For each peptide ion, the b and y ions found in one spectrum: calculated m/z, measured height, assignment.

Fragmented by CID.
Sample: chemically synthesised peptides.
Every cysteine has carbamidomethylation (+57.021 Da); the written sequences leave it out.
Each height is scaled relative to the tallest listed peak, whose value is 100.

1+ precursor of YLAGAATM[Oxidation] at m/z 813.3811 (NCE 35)
267.101 17 y2
277.155 2 b2
338.138 24 y3
348.192 4 b3
405.213 5 b4
409.175 6 y4
466.197 37 y5
476.250 33 b5
537.234 85 y6
547.287 100 b6
648.335 62 b7
650.318 5 y7

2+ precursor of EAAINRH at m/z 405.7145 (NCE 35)
156.077 100 y1
201.087 16 b2
270.156 13 y4++
272.124 19 b3
305.675 68 y5++
312.178 19 y2
328.180 100 b6++
341.193 54 y6++
385.208 62 b4
426.221 75 y3
499.251 7 b5
539.305 59 y4
610.342 30 y5
655.352 42 b6

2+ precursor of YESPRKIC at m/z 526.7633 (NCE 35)
179.048 10 y1
288.668 3 y4++
292.133 6 y2
293.113 13 b2
337.194 3 y5++
380.145 5 b3
380.710 100 y6++
420.228 4 y3
437.743 19 b7++
445.232 10 y7++
477.198 3 b4
633.299 5 b5
673.381 19 y5
760.413 30 y6
761.394 11 b6
874.478 10 b7
889.456 3 y7

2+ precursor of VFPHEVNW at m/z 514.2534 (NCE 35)
205.097 20 y1
247.144 28 b2
319.140 19 y2
391.185 7 y6++
412.208 6 b7++
418.208 3 y3
464.719 7 y7++
481.256 3 b4
547.251 2 y4
610.298 5 b5
709.367 31 b6
781.363 100 y6
823.410 48 b7
928.431 2 y7

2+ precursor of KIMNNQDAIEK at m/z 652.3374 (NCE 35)
242.186 7 b2
276.155 21 y2
373.227 7 b3
389.239 11 y3
409.206 1 y7++
458.221 2 b8++
460.277 68 y4
466.228 1 y8++
487.270 3 b4
514.763 3 b9++
531.748 6 y9++
575.304 14 y5
579.285 3 b10++
588.290 15 y10++
601.313 4 b5
703.362 10 y6
729.371 4 b6
817.405 22 y7
844.398 60 b7
915.435 25 b8
931.448 41 y8
1028.519 47 b9
1062.488 100 y9
1157.562 35 b10
1175.573 50 y10

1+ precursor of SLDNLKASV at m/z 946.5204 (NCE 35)
404.250 15 y4
430.193 5 b4
517.334 5 y5
543.277 48 b5
631.377 12 y6
671.372 13 b6
742.409 100 b7
746.404 7 y7
829.441 53 b8

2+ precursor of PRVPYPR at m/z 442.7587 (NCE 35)
175.119 19 y1
225.645 3 b4++
254.161 56 b2
272.172 11 y2
307.176 3 b5++
353.230 19 b3
355.703 6 b6++
394.232 19 y6++
435.235 3 y3
450.282 3 b4
532.288 100 y4
613.346 86 b5
631.356 100 y5
710.398 25 b6

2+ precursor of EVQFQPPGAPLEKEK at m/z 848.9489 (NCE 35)
276.155 3 y2
357.177 5 b3
404.250 5 y3
504.245 6 b4
533.293 5 y4
597.330 2 y11++
632.304 9 b5
646.377 1 y5
670.864 4 y12++
711.375 2 b13++
729.357 2 b6
734.893 5 y13++
743.430 9 y6
775.896 5 b14++
784.428 7 y14++
814.467 3 y7
871.488 5 y8
954.468 4 b9
968.541 7 y9
1065.594 100 y10
1193.652 3 y11
1293.647 1 b12
1340.721 4 y12
1550.785 9 b14